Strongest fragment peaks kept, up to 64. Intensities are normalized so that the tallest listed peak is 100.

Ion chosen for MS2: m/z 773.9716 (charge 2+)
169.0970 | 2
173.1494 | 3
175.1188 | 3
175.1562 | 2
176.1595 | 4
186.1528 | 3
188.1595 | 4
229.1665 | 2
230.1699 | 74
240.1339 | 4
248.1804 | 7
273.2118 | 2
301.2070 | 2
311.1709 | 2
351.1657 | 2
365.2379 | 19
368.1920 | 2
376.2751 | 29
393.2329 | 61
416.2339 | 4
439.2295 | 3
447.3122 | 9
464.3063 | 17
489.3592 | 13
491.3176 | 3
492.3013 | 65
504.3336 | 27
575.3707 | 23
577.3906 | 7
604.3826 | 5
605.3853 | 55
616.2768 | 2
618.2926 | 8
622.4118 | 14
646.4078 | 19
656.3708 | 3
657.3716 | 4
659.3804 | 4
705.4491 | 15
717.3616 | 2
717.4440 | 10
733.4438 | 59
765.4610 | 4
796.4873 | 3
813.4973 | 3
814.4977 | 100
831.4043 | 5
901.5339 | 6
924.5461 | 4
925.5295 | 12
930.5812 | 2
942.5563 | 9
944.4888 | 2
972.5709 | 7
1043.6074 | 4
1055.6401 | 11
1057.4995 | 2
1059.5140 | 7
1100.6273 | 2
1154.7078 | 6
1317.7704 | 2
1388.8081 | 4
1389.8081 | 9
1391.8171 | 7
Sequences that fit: {"(+229.16)-YVLQPAAAGAK(+229.16)": "high, 99%"}
Bond coverage: 10 of 10
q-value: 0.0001
Taxon: Drosophila melanogaster
Measured neutral mass: 1545.929 Da
Peak labels: 814.50 is y7, 230.17 is intact tag, 492.30 is b2, 393.23 is b1, 733.44 is b4, 605.39 is b3, 376.28 is y1, 504.33 is y3, 575.37 is y4, 646.41 is y5, 365.24 is a1, 464.31 is a2, 705.45 is a4, 925.53 is y8-NH3, 1055.64 is y9, 717.44 is y6, 942.56 is y8, 447.31 is y2, 577.39 is a3, 972.57 is b7, 901.53 is b6, 1154.71 is y10, 240.13 is internal PAA, 1043.61 is b8, 765.46 is prec-NH3²⁺, 439.23 is internal PAAAGA, 169.10 is internal PA, 1100.63 is b9, 368.19 is internal QPAA, 311.17 is internal PAAA
Likely co-fragmented peptide: (+229.16)-ADSDVNIDLK(+229.16) (2+), giving 416.23 is b2, 489.36 is y2, 604.38 is y3, 618.29 is b4, 717.36 is b5, 831.40 is b6, 930.58 is y6, 944.49 is b7, 1059.51 is b8

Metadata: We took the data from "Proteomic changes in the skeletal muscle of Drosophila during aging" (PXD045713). The sample was sourced from Drosophila melanogaster. Recorded for this sample: run type: fraction series; strain: w1118; material: thorax (skeletal muscle), male; mixed conditions: age 1 week and 8 weeks; fraction: 6. Proteins were cut into peptides with trypsin. Acquired on Orbitrap Fusion with HCD.